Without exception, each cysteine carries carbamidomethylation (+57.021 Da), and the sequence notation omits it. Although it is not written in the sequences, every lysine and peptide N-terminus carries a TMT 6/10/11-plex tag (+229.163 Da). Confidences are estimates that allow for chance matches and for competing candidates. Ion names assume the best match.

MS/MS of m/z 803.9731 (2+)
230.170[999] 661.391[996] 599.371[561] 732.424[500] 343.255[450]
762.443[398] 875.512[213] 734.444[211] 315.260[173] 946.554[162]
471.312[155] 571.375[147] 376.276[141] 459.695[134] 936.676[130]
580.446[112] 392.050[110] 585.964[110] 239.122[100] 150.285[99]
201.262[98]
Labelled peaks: 376.276 is y1 +K, 661.391 is y4 +PGM, 732.424 is y5 +A, 343.255 is b1 +L, 471.312 is b2 +Q, 599.371 is b3 +Q, 762.443 is b4 +Y, 875.512 is b5 +I, 946.554 is b6 +A, 315.260 is a1, 571.375 is a3, 734.444 is a4, 230.170 is tag ion
Likeliest peptide: LQQYIAPGMK - 99%
Modified residues: only the fixed ones
Chemical formula: C68[13C]8H125N15[15N]2O18S
Calculated mass: 1605.9318 Da
Intensity explained: 85%
Cleavages seen: 7 of 9
Protein: Ephrin type-B receptor 3 (EPHB3, P54753)
Position in protein: 597-606
Measured neutral mass: 1605.932 Da
Stretches of unproven order: P7-M9

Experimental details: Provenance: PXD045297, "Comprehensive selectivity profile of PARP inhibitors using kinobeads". Source organism: Homo sapiens. Recorded for this sample: material: lysate mix of HEK293, K-562, HepG2 cells and placenta; method: kinobeads pull-down, TMT labelled. Enzymatic digestion was performed using trypsin.